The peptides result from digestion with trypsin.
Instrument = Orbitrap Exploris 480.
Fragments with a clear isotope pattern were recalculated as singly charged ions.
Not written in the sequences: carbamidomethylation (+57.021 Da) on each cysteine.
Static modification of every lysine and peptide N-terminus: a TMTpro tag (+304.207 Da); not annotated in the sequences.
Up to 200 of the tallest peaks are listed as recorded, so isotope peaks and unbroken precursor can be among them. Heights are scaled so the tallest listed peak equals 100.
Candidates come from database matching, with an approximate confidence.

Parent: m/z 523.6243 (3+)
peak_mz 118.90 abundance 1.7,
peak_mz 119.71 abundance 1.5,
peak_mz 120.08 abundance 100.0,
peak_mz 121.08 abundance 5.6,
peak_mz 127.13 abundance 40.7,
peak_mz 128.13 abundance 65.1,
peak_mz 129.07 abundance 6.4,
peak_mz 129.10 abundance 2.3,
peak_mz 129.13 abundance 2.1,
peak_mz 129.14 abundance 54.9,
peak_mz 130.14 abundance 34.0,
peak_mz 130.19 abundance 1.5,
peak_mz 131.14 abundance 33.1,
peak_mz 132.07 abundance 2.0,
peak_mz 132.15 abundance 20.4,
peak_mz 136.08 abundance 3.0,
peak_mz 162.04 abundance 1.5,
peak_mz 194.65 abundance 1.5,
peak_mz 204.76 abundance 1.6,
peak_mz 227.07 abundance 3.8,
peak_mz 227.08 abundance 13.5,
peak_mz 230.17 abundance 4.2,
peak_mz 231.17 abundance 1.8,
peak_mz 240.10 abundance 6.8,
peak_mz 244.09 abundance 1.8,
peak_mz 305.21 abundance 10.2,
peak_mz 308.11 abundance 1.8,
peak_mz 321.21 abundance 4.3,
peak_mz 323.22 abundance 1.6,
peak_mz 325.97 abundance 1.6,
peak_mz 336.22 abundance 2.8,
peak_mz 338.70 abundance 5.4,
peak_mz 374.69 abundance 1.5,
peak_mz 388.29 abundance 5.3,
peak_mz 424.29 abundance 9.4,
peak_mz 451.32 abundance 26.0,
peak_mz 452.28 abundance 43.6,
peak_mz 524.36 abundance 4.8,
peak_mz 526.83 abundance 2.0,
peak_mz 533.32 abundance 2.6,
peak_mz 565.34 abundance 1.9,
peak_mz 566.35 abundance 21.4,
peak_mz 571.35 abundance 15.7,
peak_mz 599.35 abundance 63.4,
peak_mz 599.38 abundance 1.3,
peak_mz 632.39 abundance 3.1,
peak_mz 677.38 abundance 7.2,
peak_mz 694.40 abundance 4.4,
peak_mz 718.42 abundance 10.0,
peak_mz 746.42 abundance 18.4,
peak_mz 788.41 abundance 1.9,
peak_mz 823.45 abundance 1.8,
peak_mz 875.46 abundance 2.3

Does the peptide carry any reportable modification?
Nope.

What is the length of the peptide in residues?
Its length is 7 residues.

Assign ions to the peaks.
F immonium at 120.08 | F immonium iso1 at 121.08 | tag reporter at 127.13 | tag reporter at 128.13 | tag reporter at 129.13 | tag reporter at 129.14 | tag reporter at 130.14 | tag reporter at 131.14 | tag reporter at 132.15 | internal QD at 244.09 | intact tag at 305.21 | y3-18^2+ at 338.70 | a1 at 424.29 | y1 at 451.32 | b1 at 452.28 | y2 at 566.35 | a2 at 571.35 | b2 at 599.35 | y3-17 at 677.38 | y3 at 694.40 | a3 at 718.42 | b3 at 746.42 | y4 at 823.45 | b4 at 875.46

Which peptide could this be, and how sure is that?
FFFEQDK
Assignment confidence: 99%

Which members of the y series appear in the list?
y1, y2, y3 and y4.

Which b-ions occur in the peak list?
b1, b2, b3 and b4.

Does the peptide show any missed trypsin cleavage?
There are none.

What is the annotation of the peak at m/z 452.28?
The peak at m/z 452.28 comes from b1, that is, the first residue (F), charge 1+.